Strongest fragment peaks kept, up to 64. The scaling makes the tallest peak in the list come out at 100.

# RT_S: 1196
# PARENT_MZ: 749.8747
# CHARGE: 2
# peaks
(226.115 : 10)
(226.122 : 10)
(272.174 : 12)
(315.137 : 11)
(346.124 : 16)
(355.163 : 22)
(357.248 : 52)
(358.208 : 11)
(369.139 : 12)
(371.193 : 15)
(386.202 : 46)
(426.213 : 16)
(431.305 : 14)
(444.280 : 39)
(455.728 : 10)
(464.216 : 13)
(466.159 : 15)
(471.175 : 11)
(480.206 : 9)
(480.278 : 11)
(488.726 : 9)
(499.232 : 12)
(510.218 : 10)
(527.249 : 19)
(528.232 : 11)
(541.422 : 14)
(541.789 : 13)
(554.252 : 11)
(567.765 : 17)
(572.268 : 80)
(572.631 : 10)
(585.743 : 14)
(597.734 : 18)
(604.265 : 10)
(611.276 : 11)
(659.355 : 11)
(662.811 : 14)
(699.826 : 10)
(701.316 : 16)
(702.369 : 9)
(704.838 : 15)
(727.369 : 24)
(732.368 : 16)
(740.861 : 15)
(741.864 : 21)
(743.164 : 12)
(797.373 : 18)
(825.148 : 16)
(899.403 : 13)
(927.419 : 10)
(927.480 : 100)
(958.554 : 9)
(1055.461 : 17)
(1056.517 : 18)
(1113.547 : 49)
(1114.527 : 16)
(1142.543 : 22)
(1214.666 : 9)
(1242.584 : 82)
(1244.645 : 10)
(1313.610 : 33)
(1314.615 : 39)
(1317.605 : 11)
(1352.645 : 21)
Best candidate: (cam)-KAEGEPQEESPLK
Estimated probability: 0.80
Runners-up: K(cam)AEGEPQEESPLK, probability 0.05
The fragments leave the site open.
Protein match: Bcl-2-associated transcription factor 1 (BCLAF1, Q9NYF8); Protein positions: 168-180; Species: Homo sapiens
Peak annotations under the best match: 357.248 [y3] | 444.280 [y4] | 702.369 [y6] | 927.480 [y8] | 1056.517 [y9] | 1113.547 [y10] | 1242.584 [y11] | 1313.610 [y12] | 386.202 [b3] | 572.268 [b5] | 797.373 [b7] | 1055.461 [b9] | 528.232 [b9++] | 1352.645 [b12] | 455.728 [y8-NH3++] | 554.252 [b5-H2O] | 611.276 [b11-H2O++] | 358.208 [a3] | 740.861 [p-H2O++] | 346.124 [internal-EES] | 355.163 [internal-EPQ] | 1314.615 [y12 iso1]

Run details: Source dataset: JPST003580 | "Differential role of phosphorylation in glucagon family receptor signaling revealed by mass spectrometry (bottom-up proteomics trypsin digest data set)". The sample material stems from Homo sapiens. Sample details: strain: FreeStyle 293-F; material: cells; treatment: vehicle (DMSO); time: 10 min. Proteins were cut into peptides with trypsin.